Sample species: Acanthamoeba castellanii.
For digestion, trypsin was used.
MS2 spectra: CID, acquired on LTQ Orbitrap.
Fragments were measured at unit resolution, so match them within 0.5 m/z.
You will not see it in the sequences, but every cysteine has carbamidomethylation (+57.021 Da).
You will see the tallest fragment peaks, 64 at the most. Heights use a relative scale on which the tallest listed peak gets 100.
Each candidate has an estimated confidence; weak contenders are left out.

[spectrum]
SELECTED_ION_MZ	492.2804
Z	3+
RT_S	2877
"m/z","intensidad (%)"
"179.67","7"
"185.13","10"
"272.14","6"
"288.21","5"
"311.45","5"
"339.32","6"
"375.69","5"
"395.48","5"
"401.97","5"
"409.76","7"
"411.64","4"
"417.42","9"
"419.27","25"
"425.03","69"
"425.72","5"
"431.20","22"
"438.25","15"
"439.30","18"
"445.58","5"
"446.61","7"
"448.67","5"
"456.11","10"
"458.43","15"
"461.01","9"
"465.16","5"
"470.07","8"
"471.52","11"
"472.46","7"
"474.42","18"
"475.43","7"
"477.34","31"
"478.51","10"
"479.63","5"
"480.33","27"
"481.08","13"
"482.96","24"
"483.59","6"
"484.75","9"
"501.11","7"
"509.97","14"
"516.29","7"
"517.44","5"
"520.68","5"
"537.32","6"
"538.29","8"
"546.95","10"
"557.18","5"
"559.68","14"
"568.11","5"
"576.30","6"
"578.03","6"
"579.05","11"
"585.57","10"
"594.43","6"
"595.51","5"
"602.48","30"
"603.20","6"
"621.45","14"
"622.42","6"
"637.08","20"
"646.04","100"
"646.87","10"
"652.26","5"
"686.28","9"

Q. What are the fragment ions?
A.
b2	185.13
b3	272.14
y2	288.21
y11³⁺	431.20
y4	474.42
y4 iso1	475.43
b11-H2O²⁺	585.57
y10²⁺	602.48
y5	621.45
y5 iso1	622.42
y11²⁺	646.04

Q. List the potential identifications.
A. ALSPDKLEFSVLR (firm, 98%)